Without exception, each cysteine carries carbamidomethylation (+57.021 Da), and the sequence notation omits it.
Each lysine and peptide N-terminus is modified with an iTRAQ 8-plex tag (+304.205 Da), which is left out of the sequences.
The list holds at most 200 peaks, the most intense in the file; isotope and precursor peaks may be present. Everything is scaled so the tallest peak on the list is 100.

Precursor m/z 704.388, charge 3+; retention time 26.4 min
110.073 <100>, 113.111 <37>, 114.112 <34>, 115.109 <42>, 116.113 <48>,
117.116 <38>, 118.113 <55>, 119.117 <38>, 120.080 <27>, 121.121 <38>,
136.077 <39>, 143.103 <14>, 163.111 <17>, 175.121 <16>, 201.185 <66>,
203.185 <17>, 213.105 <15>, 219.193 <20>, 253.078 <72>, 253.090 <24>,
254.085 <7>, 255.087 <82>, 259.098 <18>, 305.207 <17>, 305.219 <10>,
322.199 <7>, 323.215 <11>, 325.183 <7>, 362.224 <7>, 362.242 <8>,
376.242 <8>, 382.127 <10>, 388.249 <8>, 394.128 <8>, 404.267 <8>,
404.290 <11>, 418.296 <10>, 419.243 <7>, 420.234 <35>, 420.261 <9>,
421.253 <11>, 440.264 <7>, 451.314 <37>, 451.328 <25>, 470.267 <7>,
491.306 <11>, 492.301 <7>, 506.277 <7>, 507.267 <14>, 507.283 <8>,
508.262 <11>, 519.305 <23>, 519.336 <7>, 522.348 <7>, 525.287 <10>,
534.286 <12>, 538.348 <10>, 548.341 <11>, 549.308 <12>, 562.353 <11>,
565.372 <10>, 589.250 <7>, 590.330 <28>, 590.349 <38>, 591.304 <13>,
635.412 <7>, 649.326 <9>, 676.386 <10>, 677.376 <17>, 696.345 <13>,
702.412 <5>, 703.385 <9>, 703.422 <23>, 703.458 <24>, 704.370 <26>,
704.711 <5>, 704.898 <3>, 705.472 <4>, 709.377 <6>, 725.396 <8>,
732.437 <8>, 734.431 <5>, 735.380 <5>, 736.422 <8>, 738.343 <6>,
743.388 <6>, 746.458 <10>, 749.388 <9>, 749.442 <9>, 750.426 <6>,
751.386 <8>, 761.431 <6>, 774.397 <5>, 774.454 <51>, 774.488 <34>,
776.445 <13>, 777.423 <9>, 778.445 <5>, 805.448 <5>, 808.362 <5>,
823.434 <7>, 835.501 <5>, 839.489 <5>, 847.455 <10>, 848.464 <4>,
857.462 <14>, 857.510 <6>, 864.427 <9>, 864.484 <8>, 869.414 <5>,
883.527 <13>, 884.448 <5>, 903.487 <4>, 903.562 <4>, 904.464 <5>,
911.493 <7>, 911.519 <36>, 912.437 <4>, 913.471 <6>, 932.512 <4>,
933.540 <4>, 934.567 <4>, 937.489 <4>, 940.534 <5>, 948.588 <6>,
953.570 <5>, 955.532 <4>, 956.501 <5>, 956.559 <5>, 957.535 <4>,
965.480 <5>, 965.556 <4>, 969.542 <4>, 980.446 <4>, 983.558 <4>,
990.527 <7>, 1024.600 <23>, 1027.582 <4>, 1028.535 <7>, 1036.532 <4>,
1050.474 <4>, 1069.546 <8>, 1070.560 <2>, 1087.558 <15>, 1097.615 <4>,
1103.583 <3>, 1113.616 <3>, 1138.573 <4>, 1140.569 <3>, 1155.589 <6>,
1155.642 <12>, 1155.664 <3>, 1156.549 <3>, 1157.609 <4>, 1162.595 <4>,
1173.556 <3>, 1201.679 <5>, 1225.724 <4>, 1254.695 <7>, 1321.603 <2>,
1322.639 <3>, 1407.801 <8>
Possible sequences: {"DVALAHIMVYENK": "confident, 99%"}
Monoisotopic mass: 2110.1706 Da
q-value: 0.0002
Measured neutral mass: 2110.142 Da
Ion assignments: 110.07 [imm. H], 118.11 [reporter ion], 774.45 [b5], 116.11 [reporter ion], 115.11 [reporter ion], 136.08 [imm. Y], 117.12 [reporter ion], 590.35 [b3], 119.12 [reporter ion], 121.12 [reporter ion], 113.11 [reporter ion], 451.31 [y1], 911.52 [b6], 420.23 [b1], 114.11 [reporter ion], 1024.60 [b7], 519.31 [b2], 677.38 [y3-NH3], 1087.56 [y6], 857.46 [y4], 883.53 [a6], 1155.64 [b8], 562.35 [a3], 548.34 [y2-NH3], 491.31 [a2], 676.39 [y3-H2O], 565.37 [y2], 1069.55 [y6-H2O], 1254.70 [b9], 470.27 [y5-NH3(2+)], 761.43 [y10(2+)], 709.38 [b10(2+)]

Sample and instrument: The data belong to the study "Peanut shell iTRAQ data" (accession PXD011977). Species of origin: Arachis hypogaea. Cleavage enzyme: trypsin. Mass spectrometer used: TripleTOF 5600.